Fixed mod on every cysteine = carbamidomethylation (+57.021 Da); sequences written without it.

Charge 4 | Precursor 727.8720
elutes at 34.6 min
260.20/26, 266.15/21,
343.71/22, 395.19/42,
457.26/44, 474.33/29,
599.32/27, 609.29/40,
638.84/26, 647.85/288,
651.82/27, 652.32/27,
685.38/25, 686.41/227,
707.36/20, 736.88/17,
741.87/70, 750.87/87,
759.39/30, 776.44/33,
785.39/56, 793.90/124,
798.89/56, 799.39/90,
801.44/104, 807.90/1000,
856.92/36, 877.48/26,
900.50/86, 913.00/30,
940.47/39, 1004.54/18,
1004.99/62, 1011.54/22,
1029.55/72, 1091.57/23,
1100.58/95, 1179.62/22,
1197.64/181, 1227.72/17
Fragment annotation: 260.20 -> y2 | 474.33 -> y4 | 686.41 -> y6 | 343.71 -> y6^2 | 801.44 -> y7 | 900.50 -> y8 | 1029.55 -> y9 | 1100.58 -> y10 | 1197.64 -> y11 | 599.32 -> y11^2 | 647.85 -> y12^2 | 707.36 -> b13^2 | 750.87 -> b14^2 | 807.90 -> b15^2 | 940.47 -> b18^2 | 1004.99 -> b19^2 | 1011.54 -> y9-H2O | 1179.62 -> y11-H2O | 638.84 -> y12-H2O^2 | 741.87 -> b14-H2O^2 | 798.89 -> b15-H2O^2 | 799.39 -> b15-NH3^2 | 266.15 -> int PPA | 395.19 -> int PPAE | 609.29 -> int PPAEVD
Assignment: ESELPRRVNSASSSNPPAEVDPDTILK (highly likely)
Calculated monoisotopic mass: 2907.4574 Da
Error: +0.5 ppm
Backbone bonds with an ion: 11 of 26
Protein: Polymerase delta-interacting protein 3 (POLDIP3, Q9BY77)
Protein positions: 374-400
Neutral mass: 2907.459 Da
Order not shown by the fragments: E1-S13, P22-D23, T24-I25, L26-K27

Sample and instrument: Species listed for the study: Homo sapiens and Mus musculus. Experimental condition: genotype: JMJD5 wild type. Proteolytic enzyme: trypsin. Fragmentation: HCD; instrument: Orbitrap Fusion Lumos.